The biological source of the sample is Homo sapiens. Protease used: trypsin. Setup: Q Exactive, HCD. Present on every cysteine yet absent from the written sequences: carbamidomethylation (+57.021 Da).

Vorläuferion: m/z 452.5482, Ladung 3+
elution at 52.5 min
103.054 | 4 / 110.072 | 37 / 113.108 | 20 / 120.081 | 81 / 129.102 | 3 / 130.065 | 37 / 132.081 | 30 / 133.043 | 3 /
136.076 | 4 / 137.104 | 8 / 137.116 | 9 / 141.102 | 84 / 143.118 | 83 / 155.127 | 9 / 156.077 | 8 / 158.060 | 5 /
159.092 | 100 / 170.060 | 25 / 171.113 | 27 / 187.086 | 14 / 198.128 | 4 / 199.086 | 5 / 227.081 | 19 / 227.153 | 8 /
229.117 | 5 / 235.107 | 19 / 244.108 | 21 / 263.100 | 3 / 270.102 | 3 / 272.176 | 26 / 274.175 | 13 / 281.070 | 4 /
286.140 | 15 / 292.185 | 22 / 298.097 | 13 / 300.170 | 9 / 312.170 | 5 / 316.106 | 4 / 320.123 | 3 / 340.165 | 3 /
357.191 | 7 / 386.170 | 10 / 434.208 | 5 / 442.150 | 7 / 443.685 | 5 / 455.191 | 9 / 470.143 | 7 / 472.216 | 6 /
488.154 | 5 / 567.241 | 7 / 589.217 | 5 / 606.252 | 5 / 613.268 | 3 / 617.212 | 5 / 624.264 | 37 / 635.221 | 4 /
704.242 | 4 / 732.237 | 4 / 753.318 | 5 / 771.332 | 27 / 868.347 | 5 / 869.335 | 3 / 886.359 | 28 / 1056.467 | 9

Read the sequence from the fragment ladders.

From precursor m/z 452.5482 and charge 3+, the neutral mass comes to 1354.623 Da.

y ions, from the C-terminus, starting at water plus a proton (19.018):
y1 155.127: +136.109 = K(+8.01)
y2 292.185: +137.058 = H
y4 567.241: +275.056 = a mass that would fit C(+57.02) + D
y5 624.264: +57.023 = G
y6 771.332: +147.068 = F
y7 886.359: +115.027 = D
y9 1056.467: +170.108 = a mass that would fit A + V, or G + L/I
From: last y ion; to: whole peptide (MH+); difference: 299.16 = a mass that would fit L/I + W

The b ladder begins at 1.007 (a proton) and is read from the N-terminus:
b2 300.170: +299.163 = a mass that would fit L/I + W
b3 357.191: +57.021 = G

Across the two ladders, b 357.191 to the complement of y 886.359: 113.09 = L/I

These steps get as far as [299.163 Da]GLDFG[275.056 Da]HK[+8.0142], leaving the gaps open. L stands for leucine or isoleucine, which have the same mass.

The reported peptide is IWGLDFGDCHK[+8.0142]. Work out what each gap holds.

299.163 = IW (calculated 299.163)
275.056 = DC[+57.0215] (calculated 275.058)
Peptide mass: 1354.622 Da (calculated).

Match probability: 0.98
Fragment annotation: {"110.072": "imm. H", "120.081": "imm. F", "133.043": "imm. C(cam)", "137.116": "y1-H2O", "143.118": "GL-CO internal", "155.127": "y1", "159.092": "imm. W", "171.113": "GL internal", "229.117": "LD internal", "235.107": "DF-CO internal", "244.108": "WG internal", "263.100": "DF internal", "270.102": "CH-CO internal", "272.176": "a2", "274.175": "y2-H2O", "286.140": "GLD internal", "292.185": "y2", "298.097": "CH internal", "300.170": "b2", "320.123": "DFG internal", "357.191": "b3", "386.170": "y6++", "434.208": "y3-H2O", "443.685": "y7++", "470.143": "GDCH internal", "472.216": "WGLD internal", "567.241": "y4", "606.252": "y5-H2O", "613.268": "y10-NH3++", "624.264": "y5", "753.318": "y6-H2O", "771.332": "y6", "868.347": "y7-H2O", "869.335": "y7-NH3", "886.359": "y7", "1056.467": "y9"}